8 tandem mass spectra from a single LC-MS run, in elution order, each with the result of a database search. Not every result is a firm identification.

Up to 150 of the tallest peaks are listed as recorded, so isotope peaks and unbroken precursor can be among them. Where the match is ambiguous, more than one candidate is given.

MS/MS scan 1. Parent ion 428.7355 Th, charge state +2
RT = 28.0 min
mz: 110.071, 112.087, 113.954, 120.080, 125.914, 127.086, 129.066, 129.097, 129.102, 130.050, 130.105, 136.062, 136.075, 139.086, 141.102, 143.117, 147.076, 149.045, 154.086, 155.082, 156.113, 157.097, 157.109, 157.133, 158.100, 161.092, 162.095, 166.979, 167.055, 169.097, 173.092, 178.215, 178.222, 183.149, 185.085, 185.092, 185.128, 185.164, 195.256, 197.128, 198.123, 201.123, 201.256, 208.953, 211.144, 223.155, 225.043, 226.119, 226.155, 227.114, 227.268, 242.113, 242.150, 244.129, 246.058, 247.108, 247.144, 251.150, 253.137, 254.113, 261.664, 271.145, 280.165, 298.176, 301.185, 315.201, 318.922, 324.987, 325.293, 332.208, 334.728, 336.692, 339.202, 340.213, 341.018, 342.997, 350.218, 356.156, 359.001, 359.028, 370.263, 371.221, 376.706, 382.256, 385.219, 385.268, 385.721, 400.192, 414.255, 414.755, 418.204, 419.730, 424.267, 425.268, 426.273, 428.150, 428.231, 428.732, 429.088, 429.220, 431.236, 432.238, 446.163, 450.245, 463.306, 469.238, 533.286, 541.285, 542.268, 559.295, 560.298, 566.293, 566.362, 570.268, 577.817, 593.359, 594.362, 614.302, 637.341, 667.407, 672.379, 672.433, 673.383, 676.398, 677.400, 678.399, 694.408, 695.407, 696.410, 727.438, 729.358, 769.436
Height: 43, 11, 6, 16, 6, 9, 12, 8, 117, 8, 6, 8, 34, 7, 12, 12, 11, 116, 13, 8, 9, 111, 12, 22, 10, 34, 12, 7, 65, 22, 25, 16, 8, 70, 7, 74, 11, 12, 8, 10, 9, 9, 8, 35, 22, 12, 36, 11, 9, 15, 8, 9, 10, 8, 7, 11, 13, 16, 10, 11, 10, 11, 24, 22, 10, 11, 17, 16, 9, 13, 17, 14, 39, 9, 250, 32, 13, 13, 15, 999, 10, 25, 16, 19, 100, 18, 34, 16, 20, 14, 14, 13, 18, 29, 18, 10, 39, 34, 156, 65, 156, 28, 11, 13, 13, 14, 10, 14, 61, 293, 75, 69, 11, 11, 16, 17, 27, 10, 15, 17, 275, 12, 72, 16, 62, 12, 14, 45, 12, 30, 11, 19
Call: SPLQGRAGA
Posterior probability: 0.90
Theoretical neutral mass: 855.4563 Da
Source protein: GPI-anchor transamidase component GPAA1 (GPAA1, O43292)
Protein positions: 210-218
Marked peaks: 147.08 y2; 431.24 y5; 559.30 y6; 672.38 y7; 336.69 y7^2+; 769.44 y8; 385.22 y8^2+; 185.09 b2; 298.18 b3; 129.07 y2-H2O; 542.27 y6-NH3; 376.71 y8-NH3^2+; 280.17 b3-H2O; 157.10 a2; 419.73 precursor-H2O^2+; 428.73 precursor^2+; 339.20 int. PLQ; 112.09 immonium R-NH3; 158.10 a2 isotope; 385.72 y8^2+ isotope; 432.24 y5 isotope; 560.30 y6 isotope; 673.38 y7 isotope

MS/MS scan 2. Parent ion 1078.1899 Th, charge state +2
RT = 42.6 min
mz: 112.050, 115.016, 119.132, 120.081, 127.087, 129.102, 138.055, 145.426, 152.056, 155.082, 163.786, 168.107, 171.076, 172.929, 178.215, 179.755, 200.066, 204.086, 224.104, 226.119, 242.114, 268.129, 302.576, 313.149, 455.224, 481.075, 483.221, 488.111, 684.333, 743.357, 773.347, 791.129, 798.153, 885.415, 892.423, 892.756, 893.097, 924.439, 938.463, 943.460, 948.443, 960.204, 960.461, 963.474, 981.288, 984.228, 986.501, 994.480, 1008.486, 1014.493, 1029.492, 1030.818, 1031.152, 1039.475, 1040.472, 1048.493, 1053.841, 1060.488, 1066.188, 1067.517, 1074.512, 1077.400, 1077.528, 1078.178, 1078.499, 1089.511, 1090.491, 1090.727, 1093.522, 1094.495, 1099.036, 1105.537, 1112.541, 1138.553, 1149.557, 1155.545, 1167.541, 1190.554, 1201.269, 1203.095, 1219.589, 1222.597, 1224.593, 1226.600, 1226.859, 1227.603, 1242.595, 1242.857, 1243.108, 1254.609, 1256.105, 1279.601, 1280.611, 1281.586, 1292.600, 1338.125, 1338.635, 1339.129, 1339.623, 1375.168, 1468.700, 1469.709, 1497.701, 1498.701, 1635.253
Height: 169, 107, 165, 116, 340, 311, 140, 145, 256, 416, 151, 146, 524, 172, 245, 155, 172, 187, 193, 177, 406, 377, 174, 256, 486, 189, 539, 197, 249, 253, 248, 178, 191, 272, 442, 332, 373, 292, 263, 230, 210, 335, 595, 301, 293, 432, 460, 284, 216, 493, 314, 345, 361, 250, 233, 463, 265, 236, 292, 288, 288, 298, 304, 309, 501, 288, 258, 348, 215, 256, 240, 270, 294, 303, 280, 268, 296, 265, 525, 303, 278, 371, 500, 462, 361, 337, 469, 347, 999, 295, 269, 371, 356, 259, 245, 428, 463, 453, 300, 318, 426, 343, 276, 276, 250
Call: no peptide assigned

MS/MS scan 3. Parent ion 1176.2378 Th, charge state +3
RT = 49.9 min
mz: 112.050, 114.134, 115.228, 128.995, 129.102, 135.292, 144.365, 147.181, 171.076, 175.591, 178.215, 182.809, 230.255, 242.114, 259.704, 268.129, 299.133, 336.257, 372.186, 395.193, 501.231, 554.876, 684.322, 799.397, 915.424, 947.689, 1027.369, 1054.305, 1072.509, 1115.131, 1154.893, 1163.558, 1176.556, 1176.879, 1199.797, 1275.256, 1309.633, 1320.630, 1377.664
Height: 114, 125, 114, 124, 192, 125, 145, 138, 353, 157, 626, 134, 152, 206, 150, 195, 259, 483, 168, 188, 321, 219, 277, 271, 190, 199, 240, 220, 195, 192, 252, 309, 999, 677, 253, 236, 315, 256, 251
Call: unassigned

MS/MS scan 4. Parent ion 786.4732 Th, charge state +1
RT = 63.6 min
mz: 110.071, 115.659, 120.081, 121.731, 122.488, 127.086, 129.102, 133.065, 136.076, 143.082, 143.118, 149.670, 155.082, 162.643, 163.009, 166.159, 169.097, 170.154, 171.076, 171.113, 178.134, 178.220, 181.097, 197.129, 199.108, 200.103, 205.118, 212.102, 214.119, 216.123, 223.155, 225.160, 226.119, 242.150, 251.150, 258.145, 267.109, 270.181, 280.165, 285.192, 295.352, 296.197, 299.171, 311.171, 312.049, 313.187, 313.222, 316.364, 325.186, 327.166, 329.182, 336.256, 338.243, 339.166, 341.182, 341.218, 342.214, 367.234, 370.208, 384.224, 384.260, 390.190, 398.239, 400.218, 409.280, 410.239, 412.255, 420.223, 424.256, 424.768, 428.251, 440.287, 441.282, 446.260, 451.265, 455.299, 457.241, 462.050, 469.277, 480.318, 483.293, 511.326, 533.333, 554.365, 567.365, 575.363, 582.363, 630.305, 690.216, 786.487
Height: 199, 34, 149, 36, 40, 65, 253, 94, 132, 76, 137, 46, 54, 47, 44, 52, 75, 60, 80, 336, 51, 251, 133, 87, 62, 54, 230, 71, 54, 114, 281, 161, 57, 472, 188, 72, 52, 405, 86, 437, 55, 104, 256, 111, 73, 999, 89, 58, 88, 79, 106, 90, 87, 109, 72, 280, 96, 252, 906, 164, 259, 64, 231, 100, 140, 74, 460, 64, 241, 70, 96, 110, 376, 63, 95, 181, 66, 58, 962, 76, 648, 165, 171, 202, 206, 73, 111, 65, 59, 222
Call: VAVAAGISV
Posterior probability: 0.90
Theoretical neutral mass: 785.4647 Da
Source protein: Sodium-dependent lysophosphatidylcholine symporter 1 (MFSD2A, Q8NA29)
Protein positions: 400-408
Marked peaks: 205.12 y2; 446.26 y5; 171.11 b2; 270.18 b3; 341.22 b4; 412.26 b5; 469.28 b6; 582.36 b7; 428.25 y5-H2O; 451.27 b6-H2O; 143.12 a2; 313.22 a4; 384.26 a5; 441.28 a6; 554.37 a7; 200.10 int. AAG; 242.15 int. AVA; 258.15 int. GIS; 299.17 int. VAAG; 313.19 int. AVAA; 329.18 int. AGIS

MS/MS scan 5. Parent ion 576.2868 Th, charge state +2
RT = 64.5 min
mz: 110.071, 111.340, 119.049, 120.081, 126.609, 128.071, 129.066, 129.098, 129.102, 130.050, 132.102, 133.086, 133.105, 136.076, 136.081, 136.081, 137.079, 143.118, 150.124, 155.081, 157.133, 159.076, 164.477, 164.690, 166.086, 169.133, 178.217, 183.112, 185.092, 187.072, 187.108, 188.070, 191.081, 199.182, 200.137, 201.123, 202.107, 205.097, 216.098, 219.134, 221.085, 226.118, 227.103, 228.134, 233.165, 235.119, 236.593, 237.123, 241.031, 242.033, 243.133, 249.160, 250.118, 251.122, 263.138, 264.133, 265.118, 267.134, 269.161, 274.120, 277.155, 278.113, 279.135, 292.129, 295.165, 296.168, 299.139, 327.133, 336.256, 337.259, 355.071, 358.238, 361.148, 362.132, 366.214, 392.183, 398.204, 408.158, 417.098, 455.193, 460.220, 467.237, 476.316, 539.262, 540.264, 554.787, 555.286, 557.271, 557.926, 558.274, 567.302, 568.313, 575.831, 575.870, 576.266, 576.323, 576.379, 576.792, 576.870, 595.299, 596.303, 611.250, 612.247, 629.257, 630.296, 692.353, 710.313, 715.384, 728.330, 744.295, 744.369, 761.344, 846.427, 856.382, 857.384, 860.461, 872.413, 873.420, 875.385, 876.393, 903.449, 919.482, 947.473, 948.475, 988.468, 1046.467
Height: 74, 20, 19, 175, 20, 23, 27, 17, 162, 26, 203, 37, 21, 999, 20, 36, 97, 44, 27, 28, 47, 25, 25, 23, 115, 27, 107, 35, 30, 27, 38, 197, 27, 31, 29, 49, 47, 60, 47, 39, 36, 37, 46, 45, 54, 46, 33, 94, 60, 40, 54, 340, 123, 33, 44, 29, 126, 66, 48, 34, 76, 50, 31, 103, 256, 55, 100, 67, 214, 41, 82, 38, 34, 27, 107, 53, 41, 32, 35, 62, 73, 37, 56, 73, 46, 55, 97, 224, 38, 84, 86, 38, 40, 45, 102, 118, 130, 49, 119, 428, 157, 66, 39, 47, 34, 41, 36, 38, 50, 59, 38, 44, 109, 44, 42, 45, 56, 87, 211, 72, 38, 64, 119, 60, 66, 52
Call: RYFQPPGTW
Posterior probability: 0.85
Theoretical neutral mass: 1150.5560 Da
Source protein: 60S ribosomal export protein NMD3 (NMD3, Q96D46)
Protein positions: 60-68
Marked peaks: 205.10 y1; 460.22 y4; 557.27 y5; 467.24 b3; 595.30 b4; 692.35 b5; 846.43 b7; 947.47 b8; 539.26 y5-H2O; 567.30 a4; 919.48 a8; 120.08 immonium F; 136.08 immonium Y; 137.08 immonium Y isotope; 540.26 y5-H2O isotope; 558.27 y5 isotope; 596.30 b4 isotope; 948.48 b8 isotope
Further peaks fit a co-eluting peptide: YYQSSVQYL/2 at m/z 575.78, with 132.10 y1; 295.17 y2; 327.13 b2; 455.19 b3; 629.26 b5; 728.33 b6; 856.38 b7

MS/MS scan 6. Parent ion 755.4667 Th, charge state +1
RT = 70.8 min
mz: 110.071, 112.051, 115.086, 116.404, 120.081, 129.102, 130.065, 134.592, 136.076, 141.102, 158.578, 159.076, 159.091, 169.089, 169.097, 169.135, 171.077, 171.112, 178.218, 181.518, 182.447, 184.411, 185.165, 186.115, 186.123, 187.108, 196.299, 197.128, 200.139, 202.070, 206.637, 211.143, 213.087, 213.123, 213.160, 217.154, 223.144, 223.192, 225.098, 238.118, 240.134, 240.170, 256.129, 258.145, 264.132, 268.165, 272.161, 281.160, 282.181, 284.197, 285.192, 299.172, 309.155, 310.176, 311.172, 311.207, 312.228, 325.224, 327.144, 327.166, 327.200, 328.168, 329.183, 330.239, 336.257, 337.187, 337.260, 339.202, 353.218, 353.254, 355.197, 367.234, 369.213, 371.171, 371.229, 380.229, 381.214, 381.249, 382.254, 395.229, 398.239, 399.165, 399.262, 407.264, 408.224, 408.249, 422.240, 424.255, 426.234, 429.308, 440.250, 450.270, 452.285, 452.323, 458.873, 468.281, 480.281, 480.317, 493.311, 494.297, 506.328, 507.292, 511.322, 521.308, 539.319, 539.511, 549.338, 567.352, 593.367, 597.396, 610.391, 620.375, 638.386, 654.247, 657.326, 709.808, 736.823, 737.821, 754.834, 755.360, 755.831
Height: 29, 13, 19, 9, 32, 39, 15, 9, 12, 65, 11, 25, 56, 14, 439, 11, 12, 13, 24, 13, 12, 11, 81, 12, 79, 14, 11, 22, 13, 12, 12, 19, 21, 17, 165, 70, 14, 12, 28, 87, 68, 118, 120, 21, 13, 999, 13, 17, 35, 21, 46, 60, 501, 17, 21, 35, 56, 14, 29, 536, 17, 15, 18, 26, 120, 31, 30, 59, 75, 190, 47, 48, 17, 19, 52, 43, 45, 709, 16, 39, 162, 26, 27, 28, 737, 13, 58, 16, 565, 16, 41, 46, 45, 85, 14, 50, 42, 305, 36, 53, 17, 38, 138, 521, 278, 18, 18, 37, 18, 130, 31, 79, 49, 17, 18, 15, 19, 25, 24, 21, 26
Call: SAPAVLVV
Posterior probability: 0.90
Theoretical neutral mass: 754.4589 Da
Source protein: Ethanolamine kinase 1 (ETNK1, Q9HBU6)
Protein positions: 67-74
Marked peaks: 217.15 y2; 330.24 y3; 429.31 y4; 597.40 y6; 159.08 b2; 256.13 b3; 327.17 b4; 426.23 b5; 539.32 b6; 638.39 b7; 312.23 y3-H2O; 309.16 b4-H2O; 408.22 b5-H2O; 521.31 b6-H2O; 620.38 b7-H2O; 299.17 a4; 398.24 a5; 511.32 a6; 610.39 a7; 240.13 int. APA; 268.17 int. PAV; 284.20 int. AVL; 339.20 int. APAV; 381.25 int. PAVL; 480.32 int. PAVLV; 328.17 b4 isotope; 382.25 int. PAVL isotope

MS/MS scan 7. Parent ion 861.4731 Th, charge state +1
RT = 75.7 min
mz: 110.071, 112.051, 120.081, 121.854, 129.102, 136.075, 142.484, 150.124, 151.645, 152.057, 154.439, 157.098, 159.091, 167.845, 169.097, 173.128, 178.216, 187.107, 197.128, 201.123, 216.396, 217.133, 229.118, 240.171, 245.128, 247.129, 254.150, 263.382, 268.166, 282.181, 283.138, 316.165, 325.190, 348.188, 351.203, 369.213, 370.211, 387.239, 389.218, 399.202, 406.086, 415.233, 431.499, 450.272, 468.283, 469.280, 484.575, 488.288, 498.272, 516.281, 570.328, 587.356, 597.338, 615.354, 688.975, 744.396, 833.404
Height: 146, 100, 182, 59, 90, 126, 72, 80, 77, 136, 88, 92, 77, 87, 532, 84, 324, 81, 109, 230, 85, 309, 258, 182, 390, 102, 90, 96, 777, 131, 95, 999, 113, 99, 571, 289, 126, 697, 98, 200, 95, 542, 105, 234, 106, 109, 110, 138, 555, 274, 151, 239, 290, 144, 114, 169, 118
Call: FPAVTVEV
Posterior probability: 0.95
Theoretical neutral mass: 860.4644 Da
Source protein: Equilibrative nucleoside transporter 1 (SLC29A1, Q99808)
Protein positions: 307-314
Marked peaks: 247.13 y2; 245.13 b2; 316.17 b3; 415.23 b4; 516.28 b5; 615.35 b6; 744.40 b7; 229.12 y2-H2O; 498.27 b5-H2O; 597.34 b6-H2O; 217.13 a2; 387.24 a4; 488.29 a5; 587.36 a6; 268.17 int. PAV; 369.21 int. PAVT; 468.28 int. PAVTV; 120.08 immonium F

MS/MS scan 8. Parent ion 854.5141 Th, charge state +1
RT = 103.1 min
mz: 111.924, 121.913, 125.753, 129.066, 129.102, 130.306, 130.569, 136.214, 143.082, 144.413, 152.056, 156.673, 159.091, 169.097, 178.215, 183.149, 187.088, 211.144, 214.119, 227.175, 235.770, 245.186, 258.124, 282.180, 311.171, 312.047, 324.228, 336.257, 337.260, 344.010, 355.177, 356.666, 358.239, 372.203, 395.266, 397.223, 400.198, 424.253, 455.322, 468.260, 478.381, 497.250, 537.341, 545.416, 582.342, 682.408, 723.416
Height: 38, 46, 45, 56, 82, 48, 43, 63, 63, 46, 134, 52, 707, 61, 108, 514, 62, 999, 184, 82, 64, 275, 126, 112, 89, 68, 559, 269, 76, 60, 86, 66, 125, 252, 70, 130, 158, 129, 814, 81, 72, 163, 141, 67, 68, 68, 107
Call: AAAWPLLL
Posterior probability: 0.90
Theoretical neutral mass: 853.5062 Da
Source protein: Poliovirus receptor (PVR, P15151)
Protein positions: 6-13
Marked peaks: 245.19 y2; 455.32 y4; 143.08 b2; 214.12 b3; 400.20 b4; 497.25 b5; 723.42 b7; 227.18 y2-H2O; 372.20 a4; 324.23 int. PLL; 355.18 int. AWP; 397.22 int. WPL; 468.26 int. AWPL; 159.09 immonium W

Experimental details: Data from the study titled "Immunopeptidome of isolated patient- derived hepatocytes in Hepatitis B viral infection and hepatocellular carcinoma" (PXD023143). Sample species: Homo sapiens. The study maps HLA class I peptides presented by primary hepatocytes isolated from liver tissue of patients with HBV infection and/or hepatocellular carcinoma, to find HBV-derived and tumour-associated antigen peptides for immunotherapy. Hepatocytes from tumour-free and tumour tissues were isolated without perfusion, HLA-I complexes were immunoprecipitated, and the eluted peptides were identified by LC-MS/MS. Sample conditions: extract: HLA-I bound peptides (immunoprecipitation). The peptides were not produced by a protease digestion step. Instrument: Orbitrap Fusion Lumos, HCD.